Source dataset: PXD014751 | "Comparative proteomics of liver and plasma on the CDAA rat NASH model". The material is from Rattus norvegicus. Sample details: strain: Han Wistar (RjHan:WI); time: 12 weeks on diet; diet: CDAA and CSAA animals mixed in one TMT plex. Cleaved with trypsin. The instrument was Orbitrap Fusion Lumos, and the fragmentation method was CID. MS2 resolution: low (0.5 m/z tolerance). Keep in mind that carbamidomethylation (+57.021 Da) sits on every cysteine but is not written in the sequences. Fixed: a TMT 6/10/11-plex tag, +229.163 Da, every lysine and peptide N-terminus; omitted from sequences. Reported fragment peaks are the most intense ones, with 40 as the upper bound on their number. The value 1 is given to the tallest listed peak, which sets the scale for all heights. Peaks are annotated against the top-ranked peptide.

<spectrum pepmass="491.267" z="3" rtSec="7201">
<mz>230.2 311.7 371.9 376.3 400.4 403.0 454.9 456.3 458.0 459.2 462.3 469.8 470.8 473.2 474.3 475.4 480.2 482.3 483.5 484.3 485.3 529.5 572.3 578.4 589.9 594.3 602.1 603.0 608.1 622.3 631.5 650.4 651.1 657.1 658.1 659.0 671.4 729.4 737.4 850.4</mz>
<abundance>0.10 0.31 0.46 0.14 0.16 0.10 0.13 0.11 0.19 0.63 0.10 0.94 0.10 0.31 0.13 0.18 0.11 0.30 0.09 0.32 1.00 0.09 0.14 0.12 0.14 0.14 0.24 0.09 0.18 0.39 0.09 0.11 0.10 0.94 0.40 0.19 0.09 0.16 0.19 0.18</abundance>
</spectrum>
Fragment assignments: 485.3 [y3 +YFR], 622.3 [y4 +H], 311.7 [y4++], 650.4 [b4], 737.4 [b5 +S], 850.4 [b6 +I]
Interpretation: YISGSIHYFR [80%]; YISGSLHYFR [15%]
The sequence fits with Ile and with Leu.
Measured neutral mass: 1470.779 Da